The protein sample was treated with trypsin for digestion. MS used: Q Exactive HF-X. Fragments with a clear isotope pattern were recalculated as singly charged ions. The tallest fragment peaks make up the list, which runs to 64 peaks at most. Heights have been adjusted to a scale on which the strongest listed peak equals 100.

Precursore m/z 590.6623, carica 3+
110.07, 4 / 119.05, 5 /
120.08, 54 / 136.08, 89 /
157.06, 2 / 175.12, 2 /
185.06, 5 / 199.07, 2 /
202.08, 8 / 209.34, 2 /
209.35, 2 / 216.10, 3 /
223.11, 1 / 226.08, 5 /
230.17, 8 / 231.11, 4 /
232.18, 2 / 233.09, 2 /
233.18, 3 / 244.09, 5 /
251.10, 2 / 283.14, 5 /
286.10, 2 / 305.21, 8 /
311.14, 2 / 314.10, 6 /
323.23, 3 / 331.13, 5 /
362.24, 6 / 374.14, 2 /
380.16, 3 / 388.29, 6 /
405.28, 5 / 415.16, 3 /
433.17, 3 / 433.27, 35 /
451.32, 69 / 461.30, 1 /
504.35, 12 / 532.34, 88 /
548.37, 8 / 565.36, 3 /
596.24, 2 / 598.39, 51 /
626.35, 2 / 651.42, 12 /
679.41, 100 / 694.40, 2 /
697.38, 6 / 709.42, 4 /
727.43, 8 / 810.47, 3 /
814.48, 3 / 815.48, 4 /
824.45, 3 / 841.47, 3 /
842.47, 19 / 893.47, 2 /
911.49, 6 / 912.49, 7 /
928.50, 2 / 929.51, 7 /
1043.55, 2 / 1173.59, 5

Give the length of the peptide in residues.
10 residues long.

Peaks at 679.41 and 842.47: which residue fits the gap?
They sit 163.06 apart, and that matches tyrosine (Y) (residue mass 163.06).

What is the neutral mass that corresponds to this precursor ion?
The value is 1768.965 Da, the product of (m/z − 1.00728) and 3.

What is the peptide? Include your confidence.
[+304.2071]-GAVFYSNEFK[+304.2071] [99%]

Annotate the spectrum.
679.41: b4; 136.08: immonium Y; 532.34: b3; 451.32: y1; 120.08: immonium F; 598.39: y2; 433.27: b2; 842.47: b5; 651.42: a4; 504.35: a3; 305.21: tag ion; 727.43: y3; 202.08: internal SN; 929.51: b6; 362.24: b1; 911.49: b6-H2O; 244.09: internal NE; 226.08: internal NE-H2O; 283.14: internal FY-CO; 405.28: a2; 331.13: internal SNE; 709.42: y3-H2O; 216.10: internal NE-CO; 814.48: a5; 824.45: y4-NH3; 841.47: y4; 251.10: internal YS; 233.09: internal YS-H2O; 1043.55: b7; 311.14: internal FY; 928.50: y5; 223.11: internal YS-CO

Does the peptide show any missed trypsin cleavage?
None were missed.

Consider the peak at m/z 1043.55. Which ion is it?
That's b7 at m/z 1043.55, in other words the first 7 residues (GAVFYSN), charge 1+.